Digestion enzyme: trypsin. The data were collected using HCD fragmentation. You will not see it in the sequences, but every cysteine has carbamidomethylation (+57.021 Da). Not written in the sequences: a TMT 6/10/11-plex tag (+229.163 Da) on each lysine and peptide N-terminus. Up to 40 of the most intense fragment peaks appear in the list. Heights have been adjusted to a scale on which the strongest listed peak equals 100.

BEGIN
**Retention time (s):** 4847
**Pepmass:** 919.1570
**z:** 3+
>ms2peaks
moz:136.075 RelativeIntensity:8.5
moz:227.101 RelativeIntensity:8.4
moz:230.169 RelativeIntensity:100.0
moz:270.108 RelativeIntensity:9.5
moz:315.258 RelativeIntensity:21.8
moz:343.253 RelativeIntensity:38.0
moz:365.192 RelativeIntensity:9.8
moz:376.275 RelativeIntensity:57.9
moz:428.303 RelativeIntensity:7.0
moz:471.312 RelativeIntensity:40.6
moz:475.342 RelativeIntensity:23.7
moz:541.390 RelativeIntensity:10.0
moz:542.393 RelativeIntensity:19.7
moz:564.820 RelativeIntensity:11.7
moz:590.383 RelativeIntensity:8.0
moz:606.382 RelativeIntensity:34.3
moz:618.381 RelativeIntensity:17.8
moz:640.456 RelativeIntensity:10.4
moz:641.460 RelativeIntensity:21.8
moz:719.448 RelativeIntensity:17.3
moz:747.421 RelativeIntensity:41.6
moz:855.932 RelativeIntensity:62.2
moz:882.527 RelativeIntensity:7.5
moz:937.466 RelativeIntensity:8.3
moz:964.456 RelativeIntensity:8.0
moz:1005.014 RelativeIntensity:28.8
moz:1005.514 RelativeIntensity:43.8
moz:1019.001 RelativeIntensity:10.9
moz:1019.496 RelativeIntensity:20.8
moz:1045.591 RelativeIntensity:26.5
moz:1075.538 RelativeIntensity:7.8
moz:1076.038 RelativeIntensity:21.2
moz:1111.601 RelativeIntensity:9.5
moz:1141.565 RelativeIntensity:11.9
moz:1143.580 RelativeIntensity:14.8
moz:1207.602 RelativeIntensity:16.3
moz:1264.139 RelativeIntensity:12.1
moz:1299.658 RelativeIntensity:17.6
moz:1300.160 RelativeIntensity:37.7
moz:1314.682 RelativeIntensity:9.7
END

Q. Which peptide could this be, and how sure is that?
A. LQFEPAGRPESPGDYYLMVK (0.99)

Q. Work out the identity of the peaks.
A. 376.275 [y1], 475.342 [y2], 606.382 [y3], 882.527 [y5], 1045.591 [y6], 1314.682 [y9], 1005.014 [y16++], 343.253 [b1], 471.312 [b2], 618.381 [b3], 747.421 [b4], 564.820 [b8++], 855.932 [b14++], 937.466 [b15++], 1019.001 [b16++], 1075.538 [b17++], 1111.601 [b8-NH3], 315.258 [a1], 590.383 [a3], 227.101 [int(EP)], 270.108 [int(PGD)], 136.075 [imm(Y)], 230.169 [cleaved tag], 1005.514 [y16++ iso1], 1019.496 [b16++ iso1]

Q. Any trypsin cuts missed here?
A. No missed cleavages.

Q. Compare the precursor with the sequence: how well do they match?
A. Theoretical m/z = 919.1558, thus error = +1.3 ppm.